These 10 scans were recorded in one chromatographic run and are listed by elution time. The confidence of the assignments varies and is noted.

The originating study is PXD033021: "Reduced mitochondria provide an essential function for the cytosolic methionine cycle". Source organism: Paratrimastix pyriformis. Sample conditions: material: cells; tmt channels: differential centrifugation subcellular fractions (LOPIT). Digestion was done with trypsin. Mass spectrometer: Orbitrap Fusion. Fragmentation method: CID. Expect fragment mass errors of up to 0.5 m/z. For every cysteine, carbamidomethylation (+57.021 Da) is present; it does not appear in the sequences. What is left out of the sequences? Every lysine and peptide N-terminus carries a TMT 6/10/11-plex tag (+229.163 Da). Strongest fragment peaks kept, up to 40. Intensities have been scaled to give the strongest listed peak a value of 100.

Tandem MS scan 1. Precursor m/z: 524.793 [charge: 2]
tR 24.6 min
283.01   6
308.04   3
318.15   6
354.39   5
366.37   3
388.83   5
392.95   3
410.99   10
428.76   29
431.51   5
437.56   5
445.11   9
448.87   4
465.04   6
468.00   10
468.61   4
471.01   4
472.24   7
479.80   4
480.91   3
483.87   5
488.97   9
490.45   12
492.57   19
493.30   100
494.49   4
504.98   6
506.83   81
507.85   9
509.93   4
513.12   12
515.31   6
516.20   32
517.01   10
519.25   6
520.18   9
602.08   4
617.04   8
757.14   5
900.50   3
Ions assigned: none
Matches: unidentified
Measured neutral mass: 1047.571 Da

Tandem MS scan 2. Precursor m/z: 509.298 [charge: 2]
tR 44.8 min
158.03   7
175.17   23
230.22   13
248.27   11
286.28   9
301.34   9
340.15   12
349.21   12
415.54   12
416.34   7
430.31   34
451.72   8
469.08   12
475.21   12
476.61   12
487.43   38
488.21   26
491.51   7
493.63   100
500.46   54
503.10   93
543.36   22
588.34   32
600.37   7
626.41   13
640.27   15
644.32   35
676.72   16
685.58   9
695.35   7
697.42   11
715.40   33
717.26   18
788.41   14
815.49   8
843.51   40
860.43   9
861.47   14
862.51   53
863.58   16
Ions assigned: y1 at 175.17 | y4 at 475.21 | y5 at 588.34 | y6 at 717.26 | b1 at 301.34 | b2 at 430.31 | b3 at 543.36 | b4 at 644.32 | b5 at 715.40 | b6 at 843.51 | y1-NH3 at 158.03 | b4-H2O at 626.41 | b5-H2O at 697.42 | a6 at 815.49 | prec-H2O 2+ at 500.46
Matches:
* AELTAQR, 0.95
Bonds covered: 6 of 6
Protein: Linear gramicidin synthase subunit C (PAPYR_2616, A0ABQ8UQN4)
Measured neutral mass: 1016.581 Da
Order taken from the database: none

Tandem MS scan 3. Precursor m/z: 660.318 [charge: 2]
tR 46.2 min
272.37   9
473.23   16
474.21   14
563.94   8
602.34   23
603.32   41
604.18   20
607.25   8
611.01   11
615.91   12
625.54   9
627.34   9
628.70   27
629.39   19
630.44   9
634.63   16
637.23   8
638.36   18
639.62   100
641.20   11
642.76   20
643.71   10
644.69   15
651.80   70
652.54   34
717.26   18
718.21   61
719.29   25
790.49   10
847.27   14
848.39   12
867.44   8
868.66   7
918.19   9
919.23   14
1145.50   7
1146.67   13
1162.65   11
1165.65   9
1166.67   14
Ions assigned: y4 at 473.23 | y5 at 602.34 | y6 at 717.26 | b3 at 603.32 | b4 at 718.21 | b5 at 847.27 | b6 at 918.19 | b8 at 1145.50 | prec-H2O 2+ at 651.80 | b3 iso1 at 604.18 | b4 iso1 at 719.29
Matches:
* EEDDEALNR, 0.80
* none of these, 0.20
Measured neutral mass: 1318.621 Da

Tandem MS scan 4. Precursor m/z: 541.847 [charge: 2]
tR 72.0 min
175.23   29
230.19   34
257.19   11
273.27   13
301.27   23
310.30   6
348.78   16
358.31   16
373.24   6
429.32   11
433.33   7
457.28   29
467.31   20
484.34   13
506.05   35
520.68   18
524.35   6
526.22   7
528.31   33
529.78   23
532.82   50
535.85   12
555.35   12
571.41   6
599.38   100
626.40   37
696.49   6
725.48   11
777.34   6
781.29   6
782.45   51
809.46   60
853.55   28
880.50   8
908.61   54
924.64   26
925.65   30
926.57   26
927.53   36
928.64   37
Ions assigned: y1 at 175.23 | y4 at 484.34 | y5 at 555.35 | y6 at 626.40 | y7 at 725.48 | y8 at 782.45 | b1 at 301.27 | b2 at 358.31 | b3 at 457.28 | b4 at 528.31 | b5 at 599.38 | b6 at 696.49 | b7 at 809.46 | b8 at 908.61 | y2-NH3 at 257.19 | y4-NH3 at 467.31 | a1 at 273.27 | a3 at 429.32 | a5 at 571.41 | a8 at 880.50 | prec-H2O 2+ at 532.82
Matches:
* AGVAAPLVR, 0.98
Bonds covered: 8 of 8
Measured neutral mass: 1081.679 Da
Order taken from the database: none

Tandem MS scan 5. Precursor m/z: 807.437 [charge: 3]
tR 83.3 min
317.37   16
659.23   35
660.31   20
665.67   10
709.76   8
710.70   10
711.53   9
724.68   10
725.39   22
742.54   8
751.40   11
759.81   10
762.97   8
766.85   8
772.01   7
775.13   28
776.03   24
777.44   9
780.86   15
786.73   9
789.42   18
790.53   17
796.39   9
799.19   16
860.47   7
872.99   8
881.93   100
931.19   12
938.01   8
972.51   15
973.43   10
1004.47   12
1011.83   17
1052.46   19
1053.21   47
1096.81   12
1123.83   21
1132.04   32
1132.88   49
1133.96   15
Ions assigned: y3 at 317.37 | y6 at 659.23 | y9 at 972.51 | y10 2+ at 665.67 | y13 2+ at 780.86 | b6 at 789.42 | b7 at 860.47 | b9 at 1004.47 | b11 2+ at 725.39 | b14 2+ at 881.93 | b15 2+ at 931.19 | b17 2+ at 1052.46 | b19 2+ at 1123.83 | y13-H2O 2+ at 772.01 | y9 iso1 at 973.43
Matches:
* GIFGNAASGSKPTDVQDAAR, 0.90
Bonds covered: 9 of 19
Protein: Charged multivesicular body protein 3 (PAPYR_1902, A0ABQ8UUL9)
Measured neutral mass: 2419.289 Da
Order taken from the database: G1-A6, S8-G9, P12-D14, Q16-D17

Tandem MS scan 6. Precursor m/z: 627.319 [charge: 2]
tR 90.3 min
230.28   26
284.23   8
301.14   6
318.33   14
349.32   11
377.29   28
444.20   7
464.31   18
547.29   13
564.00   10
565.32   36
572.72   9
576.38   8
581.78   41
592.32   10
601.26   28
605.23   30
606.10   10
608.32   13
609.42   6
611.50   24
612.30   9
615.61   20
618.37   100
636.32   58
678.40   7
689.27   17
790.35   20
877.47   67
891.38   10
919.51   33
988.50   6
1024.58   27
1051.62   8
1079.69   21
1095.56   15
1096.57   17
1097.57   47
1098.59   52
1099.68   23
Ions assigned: none
Matches: no peptide assigned
Measured neutral mass: 1252.623 Da

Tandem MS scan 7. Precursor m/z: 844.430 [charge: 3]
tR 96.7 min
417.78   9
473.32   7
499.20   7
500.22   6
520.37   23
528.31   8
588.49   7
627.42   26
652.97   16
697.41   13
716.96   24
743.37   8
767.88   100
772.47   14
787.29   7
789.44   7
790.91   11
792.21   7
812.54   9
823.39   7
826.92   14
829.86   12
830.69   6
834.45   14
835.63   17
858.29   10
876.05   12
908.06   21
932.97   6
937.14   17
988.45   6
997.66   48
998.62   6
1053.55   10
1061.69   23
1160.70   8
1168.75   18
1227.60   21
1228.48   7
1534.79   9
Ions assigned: y9 at 988.45 | y12 at 1227.60 | y15 at 1534.79 | y15 2+ at 767.88 | b5 at 697.41 | b6 at 834.45 | b6 2+ at 417.78 | b7 at 997.66 | b7 2+ at 499.20 | b10 2+ at 652.97 | b13 2+ at 772.47 | b7 iso1 at 998.62 | y12 iso1 at 1228.48
Matches:
* DLPAAHYPPLPAAPDQAAESDR, 0.60
* none of these, 0.40
Measured neutral mass: 2530.268 Da

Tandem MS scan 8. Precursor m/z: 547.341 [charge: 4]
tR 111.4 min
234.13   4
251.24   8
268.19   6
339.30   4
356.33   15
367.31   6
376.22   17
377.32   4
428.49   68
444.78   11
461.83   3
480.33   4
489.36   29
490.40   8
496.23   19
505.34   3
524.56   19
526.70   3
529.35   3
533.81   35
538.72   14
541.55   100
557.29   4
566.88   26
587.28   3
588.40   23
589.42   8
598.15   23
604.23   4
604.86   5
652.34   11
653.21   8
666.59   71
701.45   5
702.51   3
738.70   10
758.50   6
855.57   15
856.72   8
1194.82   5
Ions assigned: y1 at 376.22 | y2 at 489.36 | y3 at 588.40 | y4 at 701.45 | y5 at 758.50 | y6 at 855.57 | y6 2+ at 428.49 | y12 2+ at 738.70 | b4 2+ at 356.33 | b8 2+ at 541.55 | b9 at 1194.82 | b9 2+ at 598.15 | b10 2+ at 666.59 | b10 3+ at 444.78 | b12 3+ at 496.23 | b13 3+ at 533.81 | b14 3+ at 566.88 | y1 iso1 at 377.32 | y2 iso1 at 490.40 | y3 iso1 at 589.42 | y4 iso1 at 702.51 | y6 iso1 at 856.72
Matches:
* LRPDALADLHPGIVIK, 0.99
Bonds covered: 9 of 15
Protein: Vacuolar protein sorting-associated protein 13C (PAPYR_3398, A0ABQ8UUH1)
Measured neutral mass: 2185.335 Da
Order taken from the database: L1-D4, A5-D8

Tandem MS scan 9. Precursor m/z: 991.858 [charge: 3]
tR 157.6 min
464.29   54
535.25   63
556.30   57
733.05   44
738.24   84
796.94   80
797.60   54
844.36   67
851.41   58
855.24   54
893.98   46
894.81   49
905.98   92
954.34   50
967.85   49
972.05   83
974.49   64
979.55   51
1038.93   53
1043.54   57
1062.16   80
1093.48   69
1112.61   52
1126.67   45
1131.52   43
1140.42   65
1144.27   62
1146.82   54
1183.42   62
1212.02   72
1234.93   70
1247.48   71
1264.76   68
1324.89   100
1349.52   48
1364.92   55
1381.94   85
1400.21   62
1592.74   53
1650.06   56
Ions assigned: y6 at 738.24 | y7 at 851.41 | y11 at 1264.76 | y14 at 1592.74 | y14 2+ at 796.94 | y15 at 1650.06 | b9 at 1112.61 | b11 at 1324.89 | b12 at 1381.94 | b19 2+ at 1062.16 | b21 2+ at 1183.42 | b25 2+ at 1400.21
Matches:
* IPTAENVSAIVGPCASLNVLEFGTER, 0.90
Bonds covered: 8 of 25
Protein: cAMP-dependent protein kinase regulatory subunit (PAPYR_3994, A0ABQ8UL50)
Measured neutral mass: 2972.552 Da
Order taken from the database: I1-A9, I10-V11, P13-A15, S16-V19, F22-E25

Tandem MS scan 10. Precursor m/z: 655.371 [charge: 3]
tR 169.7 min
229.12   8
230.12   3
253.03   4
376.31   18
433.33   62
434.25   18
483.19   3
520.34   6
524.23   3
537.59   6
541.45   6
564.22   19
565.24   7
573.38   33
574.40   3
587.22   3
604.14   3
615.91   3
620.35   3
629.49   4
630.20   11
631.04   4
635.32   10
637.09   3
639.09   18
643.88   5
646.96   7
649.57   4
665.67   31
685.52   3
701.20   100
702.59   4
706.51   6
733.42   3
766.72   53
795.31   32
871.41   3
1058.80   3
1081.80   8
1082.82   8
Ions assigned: y1 at 376.31 | y2 at 433.33 | y3 at 564.22 | y4 at 635.32 | y5 at 706.51 | b5 at 685.52 | b9 2+ at 573.38 | b10 2+ at 630.20 | b11 2+ at 665.67 | b12 2+ at 701.20 | b13 2+ at 766.72 | b14 2+ at 795.31 | prec-H2O 3+ at 649.57 | y2 iso1 at 434.25 | y3 iso1 at 565.24
Matches:
* VVSGLMEEALAAMGK, 0.99
Bonds covered: 7 of 14
Protein: Helicase ATP-binding domain-containing protein (PAPYR_4963, A0ABQ8UIV7)
Measured neutral mass: 1963.091 Da
Order taken from the database: V1-L5, M6-A9